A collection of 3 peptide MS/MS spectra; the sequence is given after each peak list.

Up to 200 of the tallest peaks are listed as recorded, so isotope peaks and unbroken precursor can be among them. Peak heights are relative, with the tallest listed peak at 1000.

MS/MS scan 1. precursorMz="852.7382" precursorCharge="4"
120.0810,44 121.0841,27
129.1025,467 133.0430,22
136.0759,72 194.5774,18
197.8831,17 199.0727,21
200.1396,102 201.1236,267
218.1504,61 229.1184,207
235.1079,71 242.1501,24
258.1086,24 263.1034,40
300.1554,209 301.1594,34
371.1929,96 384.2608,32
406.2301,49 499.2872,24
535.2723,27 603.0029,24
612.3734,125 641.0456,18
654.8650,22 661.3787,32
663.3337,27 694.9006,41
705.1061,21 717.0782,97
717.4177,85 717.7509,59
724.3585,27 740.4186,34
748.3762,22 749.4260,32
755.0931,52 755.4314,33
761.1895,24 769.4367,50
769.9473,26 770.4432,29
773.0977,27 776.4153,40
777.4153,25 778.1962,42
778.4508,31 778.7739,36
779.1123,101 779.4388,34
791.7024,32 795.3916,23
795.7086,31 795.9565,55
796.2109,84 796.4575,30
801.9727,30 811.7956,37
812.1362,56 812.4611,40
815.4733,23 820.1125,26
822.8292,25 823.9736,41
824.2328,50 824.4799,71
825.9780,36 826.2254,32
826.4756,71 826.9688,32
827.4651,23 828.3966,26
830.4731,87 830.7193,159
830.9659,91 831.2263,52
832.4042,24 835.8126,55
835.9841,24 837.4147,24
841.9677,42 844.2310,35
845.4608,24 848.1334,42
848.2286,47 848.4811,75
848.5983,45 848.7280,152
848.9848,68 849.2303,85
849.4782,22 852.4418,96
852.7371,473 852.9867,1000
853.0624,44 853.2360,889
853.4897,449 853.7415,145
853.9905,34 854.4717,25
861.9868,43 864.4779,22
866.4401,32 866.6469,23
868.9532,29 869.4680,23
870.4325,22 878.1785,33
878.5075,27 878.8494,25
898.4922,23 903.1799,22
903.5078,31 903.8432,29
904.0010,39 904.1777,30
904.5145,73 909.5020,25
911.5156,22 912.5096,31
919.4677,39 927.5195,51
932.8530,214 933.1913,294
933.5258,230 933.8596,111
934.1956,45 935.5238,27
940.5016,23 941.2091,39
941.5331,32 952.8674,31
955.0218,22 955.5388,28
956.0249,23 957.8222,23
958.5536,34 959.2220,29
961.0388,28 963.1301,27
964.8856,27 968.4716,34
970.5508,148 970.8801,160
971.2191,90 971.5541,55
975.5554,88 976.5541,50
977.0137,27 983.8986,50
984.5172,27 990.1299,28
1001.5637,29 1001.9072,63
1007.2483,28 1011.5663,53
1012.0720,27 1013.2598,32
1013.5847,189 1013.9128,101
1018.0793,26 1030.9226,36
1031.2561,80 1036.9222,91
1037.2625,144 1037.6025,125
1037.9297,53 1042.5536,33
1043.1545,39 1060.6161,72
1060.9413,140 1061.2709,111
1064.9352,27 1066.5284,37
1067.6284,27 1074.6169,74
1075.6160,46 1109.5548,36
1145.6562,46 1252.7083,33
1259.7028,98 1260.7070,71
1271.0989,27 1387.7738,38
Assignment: DLAAKIPLLRDDEEKVTLKNAVAKLQESTKA, 99%
Molecular formula: C149H259N41O49
Peak assignments:
| m/z | ion |
|---|---|
| 852.9867 | precursor^4 M+1 |
| 853.2360 | precursor^4 M+2 |
| 852.7371 | precursor^4 |
| 853.4897 | precursor^4 M+3 |
| 933.1913 | y25^3 M+1 |
| 201.1236 | a2 |
| 933.5258 | y25^3 M+2 |
| 932.8530 | y25^3 |
| 300.1554 | b3 |
| 229.1184 | b2 |
| 970.8801 | y26^3 M+1 |
| 848.7280 | precursor-NH3^4 M+1 |
| 970.5508 | y26^3 |
| 1037.2625 | y28^3 M+1 |
| 1060.9413 | y29^3 M+1 |
| 612.3734 | b6 |
| 1037.6025 | y28^3 M+2 |
| 1061.2709 | y29^3 M+2 |
| 933.8596 | y25^3 M+3 |
| 200.1396 | y2-H2O |
| 1259.7028 | y12 |
| 717.0782 | b19^3 |
| 371.1929 | b4 |
| 1036.9222 | y28^3 |
| 971.2191 | y26^3 M+2 |
| 975.5554 | y9 |
| 717.4177 | b19^3 M+1 |
| 849.2303 | precursor-NH3^4 M+3 |
| 796.2109 | y29^4 M+2 |
| 848.4811 | precursor-NH3^4 |
| 1074.6169 | y10 |
| 904.5145 | y8 |
| 1060.6161 | y29^3 |
| 1260.7070 | y12 M+1 |
| 848.9848 | precursor-NH3^4 M+2 |
| 218.1504 | y2 |
| 717.7509 | b19^3 M+2 |
| 812.1362 | b22^3 M+1 |
| 971.5541 | y26^3 M+3 |
| 795.9565 | y29^4 M+1 |
| 1037.9297 | y28^3 M+3 |
| 755.0931 | b20^3 |
| 976.5541 | y9 M+1 |
| 406.2301 | y4 |
| 848.2286 | precursor-H2O^4 |
| 1145.6562 | y11 |
| 1075.6160 | y10 M+1 |
| 823.9736 | y30^4 |
| 776.4153 | y7 |
| 904.0010 | b16^2 |
| 811.7956 | b22^3 |
| 778.7739 | b21^3 |
| 958.5536 | b26^3 |
| 301.1594 | b3 M+1 |
| 755.4314 | b20^3 M+1 |
| 1252.7083 | b23^2 |
| 878.1785 | b24^3 |
| 661.3787 | b12^2 |
| 384.2608 | int LAAK |
| 795.7086 | y29^4 |
| 796.4575 | y29^4 M+3 |
| 1001.5637 | b27^3 |
| 878.5075 | b24^3 M+1 |
| 535.2723 | y5 |
| 663.3337 | y6 |
| 854.4717 | b15^2 |
| 878.8494 | b24^3 M+2 |
| 777.4153 | y7 M+1 |
| 499.2872 | b5 |
| 242.1501 | int LQ |
| 258.1086 | int QE |
| 603.0029 | b16^3 |
| 845.4608 | b15-H2O^2 |

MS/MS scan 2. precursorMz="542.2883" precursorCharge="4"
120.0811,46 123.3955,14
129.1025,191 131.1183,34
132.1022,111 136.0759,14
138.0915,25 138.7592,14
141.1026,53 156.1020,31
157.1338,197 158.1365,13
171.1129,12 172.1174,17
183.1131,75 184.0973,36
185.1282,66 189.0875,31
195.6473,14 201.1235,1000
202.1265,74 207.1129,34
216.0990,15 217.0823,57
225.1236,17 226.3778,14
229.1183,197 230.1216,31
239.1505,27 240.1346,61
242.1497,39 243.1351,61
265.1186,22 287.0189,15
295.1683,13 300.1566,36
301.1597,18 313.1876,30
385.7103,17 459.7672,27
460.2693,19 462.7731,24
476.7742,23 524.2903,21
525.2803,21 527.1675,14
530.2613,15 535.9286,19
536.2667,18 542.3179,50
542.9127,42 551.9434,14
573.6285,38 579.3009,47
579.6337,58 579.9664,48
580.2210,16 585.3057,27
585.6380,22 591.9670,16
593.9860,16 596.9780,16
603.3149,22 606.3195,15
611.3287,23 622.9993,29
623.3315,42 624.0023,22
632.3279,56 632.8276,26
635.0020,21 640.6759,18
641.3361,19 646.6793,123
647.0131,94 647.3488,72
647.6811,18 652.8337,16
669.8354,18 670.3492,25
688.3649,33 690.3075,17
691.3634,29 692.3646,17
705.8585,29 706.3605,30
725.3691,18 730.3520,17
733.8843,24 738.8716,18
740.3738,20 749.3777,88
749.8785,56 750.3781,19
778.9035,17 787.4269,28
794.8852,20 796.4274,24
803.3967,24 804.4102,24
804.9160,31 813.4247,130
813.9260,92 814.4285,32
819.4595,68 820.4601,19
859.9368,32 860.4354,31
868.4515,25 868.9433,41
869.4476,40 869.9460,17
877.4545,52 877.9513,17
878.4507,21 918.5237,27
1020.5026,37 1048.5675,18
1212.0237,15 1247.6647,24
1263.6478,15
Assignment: DLALQKSFSEEVKKSQSEL, 99%
Molecular formula: C94H156N24O34
Peak assignments:
| m/z | ion |
|---|---|
| 201.1235 | a2 |
| 229.1183 | b2 |
| 157.1338 | int LA-CO |
| 813.4247 | y14^2 |
| 646.6793 | y17^3 |
| 132.1022 | y1 |
| 647.0131 | y17^3 M+1 |
| 813.9260 | y14^2 M+1 |
| 749.3777 | y13^2 |
| 202.1265 | a2 M+1 |
| 647.3488 | y17^3 M+2 |
| 819.4595 | y7 |
| 185.1282 | int LA |
| 243.1351 | y2-H2O |
| 217.0823 | int SE |
| 632.3279 | y11^2 |
| 749.8785 | y13^2 M+1 |
| 877.4545 | y15^2 |
| 120.0811 | immonium F |
| 623.3315 | y16^3 M+1 |
| 868.9433 | y15-NH3^2 |
| 869.4476 | y15-NH3^2 M+1 |
| 242.1497 | int LQ |
| 300.1566 | b3 |
| 814.4285 | y14^2 M+2 |
| 189.0875 | int SE-CO |
| 804.9160 | y14-NH3^2 |
| 230.1216 | b2 M+1 |
| 313.1876 | int ALQ |
| 706.3605 | y12^2 M+1 |
| 691.3634 | y6 |
| 705.8585 | y12^2 |
| 622.9993 | y16^3 |
| 459.7672 | y8^2 |
| 585.3057 | y15^3 |
| 918.5237 | y8 |
| 632.8276 | y11^2 M+1 |
| 868.4515 | y15-H2O^2 |
| 585.6380 | y15^3 M+1 |
| 878.4507 | y15^2 M+2 |
| 524.2903 | y9^2 |
| 740.3738 | y13-H2O^2 |
| 460.2693 | y8^2 M+1 |
| 820.4601 | y7 M+1 |
| 750.3781 | y13^2 M+2 |
| 647.6811 | y17^3 M+3 |
| 692.3646 | y6 M+1 |
| 877.9513 | y15^2 M+1 |
| 869.9460 | y15-NH3^2 M+2 |
| 1263.6478 | y11 |
| 216.0990 | int SQ |
| 158.1365 | int LA-CO M+1 |

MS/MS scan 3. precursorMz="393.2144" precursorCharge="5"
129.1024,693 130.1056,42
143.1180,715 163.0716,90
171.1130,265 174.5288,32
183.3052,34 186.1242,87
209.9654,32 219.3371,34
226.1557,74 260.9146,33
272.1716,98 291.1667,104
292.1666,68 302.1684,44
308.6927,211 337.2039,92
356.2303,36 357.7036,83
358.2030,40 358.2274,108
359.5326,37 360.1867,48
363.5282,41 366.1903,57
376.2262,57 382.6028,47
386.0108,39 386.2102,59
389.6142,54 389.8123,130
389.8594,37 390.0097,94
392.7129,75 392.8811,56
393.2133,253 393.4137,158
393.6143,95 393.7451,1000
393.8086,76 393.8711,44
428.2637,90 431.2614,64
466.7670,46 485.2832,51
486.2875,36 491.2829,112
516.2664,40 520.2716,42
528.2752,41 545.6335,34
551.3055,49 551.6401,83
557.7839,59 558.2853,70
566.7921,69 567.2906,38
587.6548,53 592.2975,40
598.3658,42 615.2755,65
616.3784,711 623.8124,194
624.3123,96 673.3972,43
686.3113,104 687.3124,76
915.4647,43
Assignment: DRRTGKSTETNPKSIKSG, 90%
Molecular formula: C79H140N28O30
Peak assignments:
| m/z | ion |
|---|---|
| 393.2133 | precursor^5 |
| 623.8124 | b11^2 |
| 393.4137 | precursor^5 M+1 |
| 389.8123 | precursor-NH3^5 |
| 491.2829 | y5 |
| 291.1667 | y3 |
| 624.3123 | b11^2 M+1 |
| 393.6143 | precursor^5 M+2 |
| 390.0097 | precursor-NH3^5 M+1 |
| 163.0716 | y2 |
| 357.7036 | b6^2 |
| 558.2853 | b10-H2O^2 M+1 |
| 566.7921 | b10^2 |
| 557.7839 | b10-H2O^2 |
| 389.6142 | precursor-H2O^5 |
| 520.2716 | b14^3 |
| 516.2664 | b9^2 |
| 358.2030 | b6^2 M+1 |
| 567.2906 | b10^2 M+1 |

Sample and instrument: The sample material stems from Trichoplusia ni. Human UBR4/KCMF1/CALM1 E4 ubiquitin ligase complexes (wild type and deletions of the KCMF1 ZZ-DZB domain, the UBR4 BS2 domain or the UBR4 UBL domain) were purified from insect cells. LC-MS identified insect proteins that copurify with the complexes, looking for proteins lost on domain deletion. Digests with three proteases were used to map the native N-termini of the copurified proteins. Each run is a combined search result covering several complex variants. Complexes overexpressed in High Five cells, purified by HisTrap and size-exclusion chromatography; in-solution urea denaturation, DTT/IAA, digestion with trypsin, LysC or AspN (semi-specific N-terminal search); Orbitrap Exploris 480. Digestion enzyme: Asp-N. The peptide ions were fragmented by HCD; the mass spectrometer was Orbitrap Exploris 480.